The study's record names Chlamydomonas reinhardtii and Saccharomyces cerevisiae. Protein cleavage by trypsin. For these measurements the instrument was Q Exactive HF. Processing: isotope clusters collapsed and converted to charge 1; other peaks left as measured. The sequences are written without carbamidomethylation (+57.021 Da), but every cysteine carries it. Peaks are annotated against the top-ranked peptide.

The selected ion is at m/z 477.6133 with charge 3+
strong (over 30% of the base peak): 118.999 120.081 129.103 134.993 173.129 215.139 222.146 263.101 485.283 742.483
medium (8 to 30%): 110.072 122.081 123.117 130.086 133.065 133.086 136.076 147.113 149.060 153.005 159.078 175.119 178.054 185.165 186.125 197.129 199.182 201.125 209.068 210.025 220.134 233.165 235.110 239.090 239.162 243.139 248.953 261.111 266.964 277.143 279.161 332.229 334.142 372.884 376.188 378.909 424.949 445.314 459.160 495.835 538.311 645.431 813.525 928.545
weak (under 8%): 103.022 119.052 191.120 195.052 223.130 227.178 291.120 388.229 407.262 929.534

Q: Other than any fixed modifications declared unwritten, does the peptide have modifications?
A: Negative.

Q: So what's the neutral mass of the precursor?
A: 1429.818 Da, the result of (m/z minus 1.00728) times 3.

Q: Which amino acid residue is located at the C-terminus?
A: Lysine (K)

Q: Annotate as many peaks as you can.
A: y1 +K = 147.11; y3 +GK = 332.23; y4 +L = 445.31; y6 +SL = 645.43; y7 +P = 742.48; y8 +A = 813.53; y8++ = 407.26; y9 +D = 928.55; y10++ +F = 538.31; y1-H2O = 129.10; y1-NH3 = 130.09; a2 = 215.14; FDA internal = 334.14; IFD internal = 376.19; F immonium = 120.08

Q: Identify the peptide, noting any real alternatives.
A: ELIFDAPSLLGKK
How sure: firm, 99%

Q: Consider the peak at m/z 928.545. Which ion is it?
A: Assignment for m/z 928.545: y9, i.e. the last 9 residues (DAPSLLGKK), charge 1+.

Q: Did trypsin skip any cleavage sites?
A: Cleavage did not occur after K12; the total is 1.

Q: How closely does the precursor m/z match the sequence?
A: m/z calculated: 477.6133. Resulting error: 0.0 ppm.